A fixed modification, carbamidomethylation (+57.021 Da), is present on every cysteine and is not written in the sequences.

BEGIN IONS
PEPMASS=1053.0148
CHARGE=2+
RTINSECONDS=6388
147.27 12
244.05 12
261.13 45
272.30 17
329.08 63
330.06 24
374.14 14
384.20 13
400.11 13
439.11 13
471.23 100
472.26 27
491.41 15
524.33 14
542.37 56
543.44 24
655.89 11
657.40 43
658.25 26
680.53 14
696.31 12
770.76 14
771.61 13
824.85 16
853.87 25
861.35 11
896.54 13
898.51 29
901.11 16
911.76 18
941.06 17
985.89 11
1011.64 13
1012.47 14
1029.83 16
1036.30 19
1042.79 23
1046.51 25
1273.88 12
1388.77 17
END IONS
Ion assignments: y1+ 147.27; y2+ 261.13; y3+ 374.14; y4+ 471.23; y5+ 542.37; y6+ 657.40; y8+ 898.51; y9+ 1011.64; y11+ 1273.88; y12+ 1388.77; y14++ 824.85; b2+ 272.30; b3+ 329.08; b4+ 400.11; y5-H2O+ 524.33; b5-H2O+ 439.11; a2+ or y2-NH3+ 244.05; y4+ isotope 472.26; y5+ isotope 543.44
Likeliest peptide: [+43.0058]-DIGAGPYDDFLQIDAPINK (confidence 80%)
Observed mass: 2104.015 Da

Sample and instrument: Origin (species): Methylorubrum extorquens PA1. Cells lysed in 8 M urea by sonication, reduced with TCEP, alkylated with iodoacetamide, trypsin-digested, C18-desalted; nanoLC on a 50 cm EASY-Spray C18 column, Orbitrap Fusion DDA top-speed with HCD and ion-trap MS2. Conditions of this sample: strain: PA1; material: bacterial cells. The peptides come from proteins digested with trypsin. MS2 spectra: HCD, acquired on Orbitrap Fusion. Low-resolution MS/MS; allow 0.5 m/z on fragment masses.